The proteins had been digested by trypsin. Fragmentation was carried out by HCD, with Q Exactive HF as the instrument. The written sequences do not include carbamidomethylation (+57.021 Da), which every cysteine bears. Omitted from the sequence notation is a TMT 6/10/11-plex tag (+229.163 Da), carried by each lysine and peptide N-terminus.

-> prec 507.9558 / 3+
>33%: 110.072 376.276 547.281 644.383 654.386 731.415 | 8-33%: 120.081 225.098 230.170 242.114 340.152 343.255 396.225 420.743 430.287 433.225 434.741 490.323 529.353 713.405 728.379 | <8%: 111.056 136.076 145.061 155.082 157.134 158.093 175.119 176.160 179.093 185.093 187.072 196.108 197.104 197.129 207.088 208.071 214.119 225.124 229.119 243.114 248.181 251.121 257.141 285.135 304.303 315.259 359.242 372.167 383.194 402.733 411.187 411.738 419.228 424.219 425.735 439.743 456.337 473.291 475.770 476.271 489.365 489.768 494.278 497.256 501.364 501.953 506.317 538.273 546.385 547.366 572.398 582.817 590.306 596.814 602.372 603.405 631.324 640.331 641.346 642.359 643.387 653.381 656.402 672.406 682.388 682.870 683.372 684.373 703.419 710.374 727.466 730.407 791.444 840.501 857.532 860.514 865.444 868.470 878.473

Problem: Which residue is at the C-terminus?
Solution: K, that is, lysine.

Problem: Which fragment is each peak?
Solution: 376.276 [y1 +K], 654.386 [y3 +FM], 791.444 [y4 +H], 396.225 [y4++], 878.473 [y5 +S], 439.743 [y5++], 497.256 [y6++ +N[Deamidated]], 590.306 [y8++ +SV], 343.255 [b1 +L], 430.287 [b2 +S], 529.353 [b3 +V], 644.383 [b4 +N[Deamidated]], 731.415 [b5 +S], 868.470 [b6 +H], 434.741 [b6++], 538.273 [y7-NH3++], 713.405 [b5-H2O], 425.735 [b6-H2O++], 315.259 [a1], 501.364 [a3], 703.419 [a5], 501.953 [p-H2O+++], 197.104 [internal SH-CO], 207.088 [internal SH-H2O], 225.098 [internal SH], 257.141 [internal HF-CO], 285.135 [internal HF], 372.167 [internal SHF], 110.072 [imm. H], 120.081 [imm. F], 230.170 [tag ion]

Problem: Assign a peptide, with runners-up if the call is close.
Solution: LSVN[Deamidated]SHFMK - very high

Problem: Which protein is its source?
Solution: Acyl carrier protein (Ndufab1, A0ABK0LSE6), residues 98 to 106.

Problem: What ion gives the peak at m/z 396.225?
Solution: The peak at m/z 396.225 is the ion y4++, which here means the last 4 residues (HFMK), charge 2+.

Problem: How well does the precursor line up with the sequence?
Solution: Taking 507.9548 as the calculated m/z, the error equals +1.9 ppm.

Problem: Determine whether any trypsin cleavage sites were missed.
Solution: No missed sites.